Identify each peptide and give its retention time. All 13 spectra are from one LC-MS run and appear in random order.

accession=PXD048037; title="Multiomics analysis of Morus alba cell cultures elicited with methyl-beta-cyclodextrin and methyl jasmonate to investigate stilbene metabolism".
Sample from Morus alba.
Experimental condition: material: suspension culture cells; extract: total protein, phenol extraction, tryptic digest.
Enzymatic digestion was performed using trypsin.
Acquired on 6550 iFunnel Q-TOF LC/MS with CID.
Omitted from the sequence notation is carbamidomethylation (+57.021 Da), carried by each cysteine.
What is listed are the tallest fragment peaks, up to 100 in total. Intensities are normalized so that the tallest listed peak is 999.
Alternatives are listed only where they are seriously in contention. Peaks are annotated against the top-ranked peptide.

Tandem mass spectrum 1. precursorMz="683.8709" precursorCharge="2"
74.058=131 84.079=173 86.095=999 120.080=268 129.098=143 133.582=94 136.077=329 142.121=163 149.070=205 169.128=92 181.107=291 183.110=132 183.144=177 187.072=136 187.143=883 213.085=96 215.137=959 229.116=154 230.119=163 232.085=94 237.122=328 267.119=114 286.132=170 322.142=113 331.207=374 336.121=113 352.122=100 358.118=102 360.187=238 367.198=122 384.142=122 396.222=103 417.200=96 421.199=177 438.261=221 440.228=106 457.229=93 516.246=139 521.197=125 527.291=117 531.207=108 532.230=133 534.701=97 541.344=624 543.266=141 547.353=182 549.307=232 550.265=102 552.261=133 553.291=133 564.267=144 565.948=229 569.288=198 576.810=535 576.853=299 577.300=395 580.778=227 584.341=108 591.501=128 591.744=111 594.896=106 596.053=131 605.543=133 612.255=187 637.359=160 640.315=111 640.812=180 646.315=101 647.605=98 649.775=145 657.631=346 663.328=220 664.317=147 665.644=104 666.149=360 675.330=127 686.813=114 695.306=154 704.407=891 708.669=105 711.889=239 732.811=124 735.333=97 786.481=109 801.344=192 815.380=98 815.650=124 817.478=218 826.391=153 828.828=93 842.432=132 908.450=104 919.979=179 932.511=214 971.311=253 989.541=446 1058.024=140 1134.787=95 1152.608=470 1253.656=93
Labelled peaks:
331.21	y3
541.34	y5
704.41	y6
817.48	y7
932.51	y8
989.54	y9
1152.61	y10
576.81	y10^2
1253.66	y11
215.14	b2
663.33	b6
826.39	b7
360.19	b3-H2O
532.23	b5-H2O
187.14	a2
86.10	imm(L/I)
136.08	imm(Y)
Putative IDs:
1. ITYGDIYPLGVR | 0.99
Eluted at 65.0 min

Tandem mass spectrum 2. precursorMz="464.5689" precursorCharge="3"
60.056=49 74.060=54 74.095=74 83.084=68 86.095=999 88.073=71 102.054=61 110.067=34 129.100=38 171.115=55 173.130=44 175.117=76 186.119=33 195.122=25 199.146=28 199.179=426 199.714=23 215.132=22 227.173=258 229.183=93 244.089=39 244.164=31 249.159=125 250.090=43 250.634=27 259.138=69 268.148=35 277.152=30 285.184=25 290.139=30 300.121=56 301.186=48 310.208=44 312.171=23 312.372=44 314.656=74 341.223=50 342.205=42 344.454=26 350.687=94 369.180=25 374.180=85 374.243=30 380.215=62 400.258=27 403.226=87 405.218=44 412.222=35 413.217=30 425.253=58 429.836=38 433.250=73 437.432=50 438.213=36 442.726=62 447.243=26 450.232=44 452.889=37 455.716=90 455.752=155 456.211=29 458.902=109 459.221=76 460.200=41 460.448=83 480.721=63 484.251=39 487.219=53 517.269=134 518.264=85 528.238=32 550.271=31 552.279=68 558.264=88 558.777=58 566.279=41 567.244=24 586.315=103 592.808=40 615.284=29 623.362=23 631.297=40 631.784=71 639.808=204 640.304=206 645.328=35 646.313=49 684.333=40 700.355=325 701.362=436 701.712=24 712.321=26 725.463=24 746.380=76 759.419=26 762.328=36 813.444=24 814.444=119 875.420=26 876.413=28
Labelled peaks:
175.12	y1
290.14	y2
403.23	y3
517.27	y4
259.14	y4^2
646.31	y5
374.18	y6^2
558.26	y9^2
639.81	y10^2
277.15	b2
433.25	b3
645.33	b5
746.38	b6
875.42	b7
438.21	b7^2
631.30	y10-NH3^2
314.66	b5-NH3^2
249.16	a2
74.06	imm(T)
86.10	imm(L/I)
102.05	imm(E)
640.30	y10^2 iso1
Putative IDs:
1. LYRPDTENLDR | 0.99
Eluted at 28.9 min

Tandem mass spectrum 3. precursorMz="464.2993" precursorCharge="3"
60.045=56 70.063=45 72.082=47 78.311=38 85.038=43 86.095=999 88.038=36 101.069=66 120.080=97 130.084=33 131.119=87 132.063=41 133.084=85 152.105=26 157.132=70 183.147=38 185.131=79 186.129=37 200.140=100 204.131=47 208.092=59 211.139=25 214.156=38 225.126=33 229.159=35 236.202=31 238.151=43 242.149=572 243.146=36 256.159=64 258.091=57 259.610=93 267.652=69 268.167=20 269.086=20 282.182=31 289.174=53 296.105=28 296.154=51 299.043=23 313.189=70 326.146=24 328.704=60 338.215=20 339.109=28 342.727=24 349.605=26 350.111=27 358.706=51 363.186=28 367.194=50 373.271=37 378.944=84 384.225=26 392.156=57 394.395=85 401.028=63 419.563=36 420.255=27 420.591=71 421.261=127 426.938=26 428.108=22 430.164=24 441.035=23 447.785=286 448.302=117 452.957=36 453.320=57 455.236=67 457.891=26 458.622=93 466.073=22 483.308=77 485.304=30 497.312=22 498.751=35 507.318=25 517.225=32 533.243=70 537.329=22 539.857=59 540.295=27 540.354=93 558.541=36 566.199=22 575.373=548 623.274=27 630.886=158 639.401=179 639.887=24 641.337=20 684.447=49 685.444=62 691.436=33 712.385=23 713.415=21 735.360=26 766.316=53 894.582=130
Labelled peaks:
204.13	y2
485.30	y5
684.45	y7
342.73	y7^2
894.58	y9
447.79	y9^2
483.31	y10^2
539.86	y11^2
575.37	y12^2
639.40	y13^2
242.15	b2
313.19	b3
497.31	b5
130.08	y1-NH3
630.89	y13-NH3^2
225.13	b2-NH3
214.16	a2
458.62	prec-NH3^3
200.14	internal AK
282.18	internal LAP
384.23	internal QALA
70.06	imm(P)
86.10	imm(L/I)
Putative IDs:
1. IQALAPIAKPLAGK | 0.99
Eluted at 50.9 min

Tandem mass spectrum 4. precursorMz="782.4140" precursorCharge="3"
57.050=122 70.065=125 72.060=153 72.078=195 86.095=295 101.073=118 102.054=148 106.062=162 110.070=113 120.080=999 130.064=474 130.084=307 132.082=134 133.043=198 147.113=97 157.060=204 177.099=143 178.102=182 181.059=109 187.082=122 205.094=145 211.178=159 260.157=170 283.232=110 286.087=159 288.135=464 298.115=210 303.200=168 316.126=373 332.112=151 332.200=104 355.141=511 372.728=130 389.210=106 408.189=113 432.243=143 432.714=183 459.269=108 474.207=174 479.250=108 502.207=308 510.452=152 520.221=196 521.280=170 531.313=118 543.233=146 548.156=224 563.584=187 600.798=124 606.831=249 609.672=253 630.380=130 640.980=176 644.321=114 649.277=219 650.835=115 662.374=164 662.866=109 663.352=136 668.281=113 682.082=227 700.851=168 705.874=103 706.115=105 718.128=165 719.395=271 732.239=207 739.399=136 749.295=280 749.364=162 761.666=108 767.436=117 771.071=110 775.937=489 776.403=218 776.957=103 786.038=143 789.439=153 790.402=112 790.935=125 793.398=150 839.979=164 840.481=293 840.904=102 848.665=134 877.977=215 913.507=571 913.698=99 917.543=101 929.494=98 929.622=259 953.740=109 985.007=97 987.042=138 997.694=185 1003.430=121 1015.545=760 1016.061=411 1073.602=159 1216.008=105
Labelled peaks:
147.11	y1
303.20	y3
432.24	y4
531.31	y5
630.38	y6
917.54	y9
459.27	y9^2
1073.60	y11
662.87	y13^2
719.40	y14^2
775.94	y15^2
839.98	y16^2
913.51	y17^2
987.04	y18^2
1015.55	y19^2
739.40	y20^3
316.13	b2
520.22	b4
130.08	y1-NH3
767.44	y15-NH3^2
298.12	b2-H2O
355.14	b3-H2O
502.21	b4-H2O
649.28	b5-H2O
749.36	b13-H2O^2
102.05	a1
288.14	a2
776.40	prec-H2O^3
205.09	internal GF
86.10	imm(L/I)
110.07	imm(H)
120.08	imm(F)
840.48	y16^2 iso1
Putative IDs:
1. EWGFFQLINHGVSSLVVEGVK | 0.99
Eluted at 106.6 min

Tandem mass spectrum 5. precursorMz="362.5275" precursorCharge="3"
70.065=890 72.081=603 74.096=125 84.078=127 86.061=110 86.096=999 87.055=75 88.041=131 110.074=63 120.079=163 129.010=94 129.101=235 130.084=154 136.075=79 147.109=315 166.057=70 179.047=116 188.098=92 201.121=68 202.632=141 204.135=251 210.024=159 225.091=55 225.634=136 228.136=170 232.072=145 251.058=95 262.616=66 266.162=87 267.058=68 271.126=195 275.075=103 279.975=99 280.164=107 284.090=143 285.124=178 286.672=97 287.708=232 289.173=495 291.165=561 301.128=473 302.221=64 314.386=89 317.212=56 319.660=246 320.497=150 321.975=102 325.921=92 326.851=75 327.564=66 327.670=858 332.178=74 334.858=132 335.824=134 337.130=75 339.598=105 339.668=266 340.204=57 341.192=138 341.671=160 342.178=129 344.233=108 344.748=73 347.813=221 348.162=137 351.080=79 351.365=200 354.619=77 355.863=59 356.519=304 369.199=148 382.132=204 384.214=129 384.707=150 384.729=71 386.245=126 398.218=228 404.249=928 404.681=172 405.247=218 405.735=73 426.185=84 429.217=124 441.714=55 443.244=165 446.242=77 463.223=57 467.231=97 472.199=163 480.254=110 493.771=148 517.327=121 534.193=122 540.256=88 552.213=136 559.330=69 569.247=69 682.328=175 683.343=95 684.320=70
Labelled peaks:
204.14	y2
291.17	y3
404.25	y4
202.63	y4^2
517.33	y5
301.13	b2
472.20	b4
569.25	b5
285.12	b5^2
682.33	b6
341.67	b6^2
398.22	b7^2
129.10	y1-H2O
130.08	y1-NH3
386.25	y4-H2O
552.21	b5-NH3
70.07	imm(P)
86.10	imm(L/I)
87.06	imm(N)
110.07	imm(H)
136.08	imm(Y)
Putative IDs:
1. YHNGPLLSGK | 0.90
Eluted at 21.2 min

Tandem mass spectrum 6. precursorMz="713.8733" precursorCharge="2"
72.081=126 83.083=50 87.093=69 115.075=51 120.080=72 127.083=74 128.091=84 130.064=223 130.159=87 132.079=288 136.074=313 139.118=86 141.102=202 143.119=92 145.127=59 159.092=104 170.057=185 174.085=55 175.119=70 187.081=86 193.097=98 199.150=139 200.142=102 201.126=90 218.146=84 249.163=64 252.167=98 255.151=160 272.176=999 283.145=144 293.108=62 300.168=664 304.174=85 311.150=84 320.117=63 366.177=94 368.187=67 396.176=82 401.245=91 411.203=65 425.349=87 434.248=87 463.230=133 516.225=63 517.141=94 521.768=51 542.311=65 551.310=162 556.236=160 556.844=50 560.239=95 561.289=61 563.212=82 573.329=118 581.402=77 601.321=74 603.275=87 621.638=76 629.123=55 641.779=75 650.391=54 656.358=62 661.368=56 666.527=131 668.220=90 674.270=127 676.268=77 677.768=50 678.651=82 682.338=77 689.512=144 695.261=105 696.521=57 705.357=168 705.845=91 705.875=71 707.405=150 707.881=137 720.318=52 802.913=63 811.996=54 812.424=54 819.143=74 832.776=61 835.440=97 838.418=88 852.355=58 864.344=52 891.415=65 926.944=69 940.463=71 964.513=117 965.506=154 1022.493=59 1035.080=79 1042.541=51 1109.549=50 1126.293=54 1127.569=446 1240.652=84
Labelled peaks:
218.15	y2
551.31	y5
650.39	y6
707.41	y7
964.51	y9
1127.57	y10
1240.65	y11
300.17	b2
463.23	b3
201.13	y2-NH3
1109.55	y10-H2O
272.18	a2
705.36	prec-NH3^2
72.08	imm(V)
120.08	imm(F)
136.07	imm(Y)
159.09	imm(W)
Putative IDs:
1. WLYEQGVSFVAK | 0.99
Eluted at 66.0 min

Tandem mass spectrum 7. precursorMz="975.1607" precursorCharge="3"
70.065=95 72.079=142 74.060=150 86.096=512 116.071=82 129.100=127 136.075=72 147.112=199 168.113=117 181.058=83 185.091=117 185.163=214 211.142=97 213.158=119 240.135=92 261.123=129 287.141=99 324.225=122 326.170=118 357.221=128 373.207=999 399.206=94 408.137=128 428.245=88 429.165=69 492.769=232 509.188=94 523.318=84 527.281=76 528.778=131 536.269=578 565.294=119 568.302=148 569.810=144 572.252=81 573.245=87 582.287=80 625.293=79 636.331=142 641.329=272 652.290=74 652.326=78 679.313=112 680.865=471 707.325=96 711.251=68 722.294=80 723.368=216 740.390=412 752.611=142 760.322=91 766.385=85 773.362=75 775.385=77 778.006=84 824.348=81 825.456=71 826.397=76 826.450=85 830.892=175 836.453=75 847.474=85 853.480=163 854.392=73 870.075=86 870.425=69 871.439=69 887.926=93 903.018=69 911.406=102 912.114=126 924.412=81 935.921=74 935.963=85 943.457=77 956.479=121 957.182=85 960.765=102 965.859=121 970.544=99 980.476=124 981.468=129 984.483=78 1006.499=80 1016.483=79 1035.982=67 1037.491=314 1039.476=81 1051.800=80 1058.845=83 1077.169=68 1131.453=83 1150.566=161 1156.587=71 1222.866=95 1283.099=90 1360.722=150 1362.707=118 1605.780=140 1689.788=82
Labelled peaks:
147.11	y1
74.06	y1^2
373.21	y3
536.27	y4
766.39	y6
980.48	y8
1037.49	y9
1150.57	y10
1360.72	y12
680.87	y12^2
1035.98	y18^2
213.16	b2
527.28	b5
641.33	b6
740.39	b7
853.48	b8
1156.59	b11
1283.10	y23-NH3^2
723.37	b7-NH3
836.45	b8-NH3
185.16	a2
211.14	internal PL
261.12	internal YP
324.23	internal PLL
326.17	internal DPL
408.14	internal YED
509.19	internal TYED
70.07	imm(P)
72.08	imm(V)
86.10	imm(L/I)
136.08	imm(Y)
Putative IDs:
1. VIENANVIMATYEDPLLGDVMVYPEK | 0.90
Eluted at 97.7 min

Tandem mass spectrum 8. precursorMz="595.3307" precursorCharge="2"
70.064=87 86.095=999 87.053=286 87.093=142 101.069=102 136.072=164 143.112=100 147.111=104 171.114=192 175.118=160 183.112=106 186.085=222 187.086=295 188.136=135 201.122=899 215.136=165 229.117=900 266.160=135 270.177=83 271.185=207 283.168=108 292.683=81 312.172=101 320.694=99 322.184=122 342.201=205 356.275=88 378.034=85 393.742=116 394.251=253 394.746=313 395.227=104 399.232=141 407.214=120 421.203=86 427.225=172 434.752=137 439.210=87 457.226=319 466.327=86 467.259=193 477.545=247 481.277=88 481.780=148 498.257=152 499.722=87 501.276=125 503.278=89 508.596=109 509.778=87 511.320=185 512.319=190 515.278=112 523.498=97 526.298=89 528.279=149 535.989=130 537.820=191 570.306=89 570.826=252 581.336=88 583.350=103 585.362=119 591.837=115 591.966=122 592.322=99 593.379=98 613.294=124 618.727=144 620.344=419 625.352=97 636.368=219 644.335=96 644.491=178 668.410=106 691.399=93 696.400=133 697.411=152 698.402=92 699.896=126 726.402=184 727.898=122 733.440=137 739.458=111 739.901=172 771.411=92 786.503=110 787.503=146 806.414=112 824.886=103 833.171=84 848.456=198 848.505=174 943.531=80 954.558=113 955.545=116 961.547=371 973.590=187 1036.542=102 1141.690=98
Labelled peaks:
175.12	y1
322.18	y2
620.34	y5
733.44	y6
848.46	y7
961.55	y8
481.28	y8^2
537.82	y9^2
229.12	b2
342.20	b3
457.23	b4
570.31	b5
943.53	y8-H2O
439.21	b4-H2O
201.12	a2
86.10	imm(L/I)
Putative IDs:
1. DILDIANIFR | 0.99
Eluted at 96.5 min

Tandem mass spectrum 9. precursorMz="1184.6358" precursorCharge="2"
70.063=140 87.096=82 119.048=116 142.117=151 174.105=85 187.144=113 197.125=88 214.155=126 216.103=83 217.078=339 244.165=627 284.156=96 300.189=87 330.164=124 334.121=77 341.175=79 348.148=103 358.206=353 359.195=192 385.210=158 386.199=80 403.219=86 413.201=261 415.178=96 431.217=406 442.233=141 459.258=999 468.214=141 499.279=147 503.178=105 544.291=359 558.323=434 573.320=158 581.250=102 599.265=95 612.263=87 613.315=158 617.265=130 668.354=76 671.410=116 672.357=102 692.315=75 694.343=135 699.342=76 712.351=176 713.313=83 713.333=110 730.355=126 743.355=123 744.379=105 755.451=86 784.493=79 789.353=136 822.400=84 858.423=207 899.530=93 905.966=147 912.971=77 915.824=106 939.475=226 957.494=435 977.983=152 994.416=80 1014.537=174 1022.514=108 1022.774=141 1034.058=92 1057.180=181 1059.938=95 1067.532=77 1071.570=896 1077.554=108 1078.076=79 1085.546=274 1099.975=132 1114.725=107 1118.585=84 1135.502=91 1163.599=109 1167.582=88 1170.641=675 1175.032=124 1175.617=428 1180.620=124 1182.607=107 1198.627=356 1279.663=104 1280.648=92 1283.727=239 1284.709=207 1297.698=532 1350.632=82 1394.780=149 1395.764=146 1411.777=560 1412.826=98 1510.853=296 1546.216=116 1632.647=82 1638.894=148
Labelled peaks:
244.17	y2
358.21	y3
459.26	y4
558.32	y5
671.41	y6
784.49	y7
899.53	y8
1014.54	y9
1071.57	y10
1170.64	y11
1283.73	y12
1411.78	y13
1510.85	y14
1638.89	y15
912.97	y17^2
1034.06	y19^2
1077.55	y20^2
431.22	b4
544.29	b5
730.36	b7
858.42	b8
957.49	b9
1085.55	b10
1198.63	b11
1297.70	b12
341.18	y3-NH3
442.23	y4-NH3
1394.78	y13-NH3
197.13	b2-H2O
284.16	b3-H2O
413.20	b4-H2O
712.35	b7-H2O
939.48	b9-H2O
1067.53	b10-H2O
1180.62	b11-H2O
1280.65	b12-NH3
187.14	a2
403.22	a4
1175.62	prec-H2O^2
330.16	internal SEI
385.21	internal IVGD
70.06	imm(P)
Putative IDs:
1. LTSEIGEQVQIVGDDLLVTNPK | 0.99
Eluted at 82.0 min

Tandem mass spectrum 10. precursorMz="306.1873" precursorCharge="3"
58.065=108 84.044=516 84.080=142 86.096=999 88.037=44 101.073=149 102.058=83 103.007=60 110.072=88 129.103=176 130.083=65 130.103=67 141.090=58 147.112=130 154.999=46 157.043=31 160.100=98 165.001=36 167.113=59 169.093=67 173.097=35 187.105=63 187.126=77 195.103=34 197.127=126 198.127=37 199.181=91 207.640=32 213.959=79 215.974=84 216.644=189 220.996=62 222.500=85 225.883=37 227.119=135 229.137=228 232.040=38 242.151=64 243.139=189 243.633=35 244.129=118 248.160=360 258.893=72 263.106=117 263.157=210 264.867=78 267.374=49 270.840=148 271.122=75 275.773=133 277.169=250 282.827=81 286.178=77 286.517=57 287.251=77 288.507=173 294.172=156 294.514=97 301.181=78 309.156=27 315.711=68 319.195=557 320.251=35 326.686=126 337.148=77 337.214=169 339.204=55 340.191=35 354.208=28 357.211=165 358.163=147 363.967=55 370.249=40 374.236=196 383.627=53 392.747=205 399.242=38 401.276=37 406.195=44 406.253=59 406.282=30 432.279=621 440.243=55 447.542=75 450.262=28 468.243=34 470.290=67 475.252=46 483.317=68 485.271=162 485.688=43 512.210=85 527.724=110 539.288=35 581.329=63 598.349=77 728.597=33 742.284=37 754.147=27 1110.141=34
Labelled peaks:
147.11	y1
248.16	y2
319.20	y3
160.10	y3^2
432.28	y4
216.64	y4^2
337.21	y6^2
244.13	b2
357.21	b3
485.27	b4
243.14	b4^2
598.35	b5
129.10	y1-H2O
207.64	y4-H2O^2
392.75	y7-NH3^2
339.20	b3-H2O
340.19	b3-NH3
468.24	b4-NH3
581.33	b5-NH3
326.69	b6-NH3^2
84.04	imm(Q-NH3)
84.08	imm(K-NH3)
86.10	imm(L/I)
88.04	imm(D)
Putative IDs:
1. DKIQLATK | 0.99
Eluted at 17.4 min

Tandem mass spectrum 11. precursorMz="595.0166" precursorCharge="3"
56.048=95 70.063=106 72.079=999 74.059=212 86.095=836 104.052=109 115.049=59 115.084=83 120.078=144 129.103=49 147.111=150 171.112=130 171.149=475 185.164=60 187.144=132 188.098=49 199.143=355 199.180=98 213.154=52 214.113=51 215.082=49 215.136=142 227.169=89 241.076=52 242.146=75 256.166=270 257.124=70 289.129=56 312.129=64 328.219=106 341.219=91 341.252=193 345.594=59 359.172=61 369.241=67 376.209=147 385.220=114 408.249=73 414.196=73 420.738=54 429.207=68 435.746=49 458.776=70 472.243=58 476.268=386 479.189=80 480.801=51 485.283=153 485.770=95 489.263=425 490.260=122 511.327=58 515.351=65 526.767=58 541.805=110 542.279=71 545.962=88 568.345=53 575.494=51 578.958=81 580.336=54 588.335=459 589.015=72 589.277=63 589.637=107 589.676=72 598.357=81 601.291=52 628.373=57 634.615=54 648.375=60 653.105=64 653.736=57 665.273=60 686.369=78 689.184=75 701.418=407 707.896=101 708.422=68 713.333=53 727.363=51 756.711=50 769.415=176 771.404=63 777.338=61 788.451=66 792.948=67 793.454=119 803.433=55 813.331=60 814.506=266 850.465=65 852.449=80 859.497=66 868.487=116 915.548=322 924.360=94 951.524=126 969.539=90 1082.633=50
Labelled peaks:
147.11	y1
74.06	y1^2
489.26	y4
588.34	y5
701.42	y6
814.51	y7
915.55	y8
707.90	y14^2
792.95	y16^2
199.14	b2
256.17	b3
511.33	b6
568.35	b7
769.42	b9
868.49	b10
969.54	b11
1082.63	b12
129.10	y1-H2O
472.24	y4-NH3
850.47	b10-H2O
951.52	b11-H2O
171.15	a2
589.02	prec-H2O^3
171.11	internal GL
187.14	internal TL-CO
215.14	internal TL
341.22	internal VGLA
72.08	imm(V)
86.10	imm(L/I)
793.45	y16^2 iso1
Putative IDs:
1. VVGLAAGSNVTLLVDQVK | 0.99
Eluted at 77.0 min

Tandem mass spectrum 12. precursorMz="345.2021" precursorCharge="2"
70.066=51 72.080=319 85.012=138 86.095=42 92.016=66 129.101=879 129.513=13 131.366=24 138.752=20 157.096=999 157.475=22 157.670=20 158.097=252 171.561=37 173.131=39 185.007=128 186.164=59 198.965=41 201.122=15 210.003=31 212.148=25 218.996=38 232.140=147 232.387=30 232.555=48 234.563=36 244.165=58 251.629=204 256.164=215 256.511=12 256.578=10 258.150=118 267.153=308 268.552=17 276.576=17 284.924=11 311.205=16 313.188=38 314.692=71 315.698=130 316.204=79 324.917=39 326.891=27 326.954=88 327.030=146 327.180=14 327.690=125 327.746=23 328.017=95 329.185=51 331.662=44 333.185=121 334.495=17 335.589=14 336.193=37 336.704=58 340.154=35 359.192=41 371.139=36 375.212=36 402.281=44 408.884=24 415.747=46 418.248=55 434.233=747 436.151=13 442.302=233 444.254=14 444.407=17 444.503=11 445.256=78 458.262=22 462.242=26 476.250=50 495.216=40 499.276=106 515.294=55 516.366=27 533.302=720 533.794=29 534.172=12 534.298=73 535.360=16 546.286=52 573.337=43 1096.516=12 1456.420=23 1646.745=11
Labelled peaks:
232.14	y2
333.19	y3
434.23	y4
533.30	y5
267.15	y5^2
157.10	b2
256.16	b3
458.26	b5
515.29	y5-H2O
258.15	y5-H2O^2
129.10	a2
336.19	prec-H2O^2
201.12	internal VT
359.19	internal VTTG
72.08	imm(V)
Putative IDs:
1. GVVTTGR | 0.85
2. other | 0.15
Eluted at 7.1 min

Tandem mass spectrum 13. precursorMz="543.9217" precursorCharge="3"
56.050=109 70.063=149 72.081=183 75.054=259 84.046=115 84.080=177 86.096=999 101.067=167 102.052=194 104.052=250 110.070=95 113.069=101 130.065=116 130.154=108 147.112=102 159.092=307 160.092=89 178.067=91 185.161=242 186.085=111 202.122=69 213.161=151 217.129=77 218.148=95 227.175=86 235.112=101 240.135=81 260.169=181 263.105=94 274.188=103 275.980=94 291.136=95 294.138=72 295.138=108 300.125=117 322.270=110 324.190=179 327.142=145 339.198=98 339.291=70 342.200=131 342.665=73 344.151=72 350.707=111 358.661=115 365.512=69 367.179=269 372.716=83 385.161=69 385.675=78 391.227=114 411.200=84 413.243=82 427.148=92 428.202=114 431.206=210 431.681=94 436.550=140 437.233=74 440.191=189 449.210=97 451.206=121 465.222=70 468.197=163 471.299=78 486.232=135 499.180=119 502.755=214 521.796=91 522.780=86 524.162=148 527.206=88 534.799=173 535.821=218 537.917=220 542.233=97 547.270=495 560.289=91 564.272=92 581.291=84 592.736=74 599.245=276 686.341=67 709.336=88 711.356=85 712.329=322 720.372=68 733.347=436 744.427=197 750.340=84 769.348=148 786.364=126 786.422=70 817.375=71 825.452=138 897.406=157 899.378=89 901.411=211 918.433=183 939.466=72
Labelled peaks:
147.11	y1
218.15	y2
547.27	y5
733.35	y6
367.18	y6^2
431.21	y7^2
918.43	y8
468.20	b5
599.25	b6
300.13	b6^2
712.33	b7
769.35	b8
897.41	b9
449.21	b9^2
101.07	y2-NH3^2
358.66	y6-NH3^2
901.41	y8-NH3
451.21	y8-NH3^2
537.92	prec-H2O^3
84.05	imm(E-H2O)
84.08	imm(K-NH3)
86.10	imm(L/I)
104.05	imm(M)
110.07	imm(H)
159.09	imm(W)
Putative IDs:
1. GMAHAMLGQWEEAAK | 0.99
Eluted at 51.3 min